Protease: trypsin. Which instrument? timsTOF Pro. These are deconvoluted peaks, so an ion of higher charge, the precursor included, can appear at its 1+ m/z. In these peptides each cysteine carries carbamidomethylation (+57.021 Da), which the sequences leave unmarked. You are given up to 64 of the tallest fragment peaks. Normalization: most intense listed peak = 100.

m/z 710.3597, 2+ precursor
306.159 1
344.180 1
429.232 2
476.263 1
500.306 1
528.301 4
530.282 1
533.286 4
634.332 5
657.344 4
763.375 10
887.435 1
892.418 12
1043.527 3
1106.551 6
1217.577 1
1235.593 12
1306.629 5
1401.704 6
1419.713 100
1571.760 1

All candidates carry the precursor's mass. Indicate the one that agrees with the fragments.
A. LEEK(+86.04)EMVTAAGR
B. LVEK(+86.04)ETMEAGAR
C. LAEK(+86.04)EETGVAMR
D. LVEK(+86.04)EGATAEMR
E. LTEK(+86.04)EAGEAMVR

Answer: C, LAEK(+86.04)EETGVAMR. How many b and y ions does each candidate match? 1 for A, 1 for B, 13 for C, 2 for D and 3 for E.

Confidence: 90%
Annotated peaks: y2 306.16, y4 476.26, y5 533.29, y6 634.33, y7 763.38, y8 892.42, y9 1106.55, y10 1235.59, y11 1306.63, b4 528.30, b5 657.34, b7 887.44, b9 1043.53, y10-H2O 1217.58, a4 500.31, prec 1419.71